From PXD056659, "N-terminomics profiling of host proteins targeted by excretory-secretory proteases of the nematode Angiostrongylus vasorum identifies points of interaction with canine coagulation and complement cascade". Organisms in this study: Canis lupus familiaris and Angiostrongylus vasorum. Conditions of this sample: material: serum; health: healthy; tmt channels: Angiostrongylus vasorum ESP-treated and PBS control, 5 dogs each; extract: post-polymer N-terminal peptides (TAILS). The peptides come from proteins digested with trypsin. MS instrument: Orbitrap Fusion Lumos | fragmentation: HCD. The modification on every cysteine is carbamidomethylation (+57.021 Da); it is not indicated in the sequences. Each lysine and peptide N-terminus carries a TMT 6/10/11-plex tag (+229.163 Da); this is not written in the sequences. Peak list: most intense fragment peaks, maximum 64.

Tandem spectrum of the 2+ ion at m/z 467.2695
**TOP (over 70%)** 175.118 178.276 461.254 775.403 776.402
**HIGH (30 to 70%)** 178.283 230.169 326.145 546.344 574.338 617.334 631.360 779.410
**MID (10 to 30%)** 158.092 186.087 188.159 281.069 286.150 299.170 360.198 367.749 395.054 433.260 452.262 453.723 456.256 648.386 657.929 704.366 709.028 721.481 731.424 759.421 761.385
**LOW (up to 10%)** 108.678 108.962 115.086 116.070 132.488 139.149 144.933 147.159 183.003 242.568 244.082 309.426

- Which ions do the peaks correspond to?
  y1	175.12
y3	360.20
y6	617.33
b3	461.25
b4	574.34
b5	631.36
b6	759.42
y1-NH3	158.09
y2-NH3	286.15
y4-NH3	456.26
a3	433.26
a4	546.34
a6	731.42
internal LGQ	299.17
tag ion	230.17

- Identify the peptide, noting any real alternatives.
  {"SGSLGQR": "fairly confident, 95%"}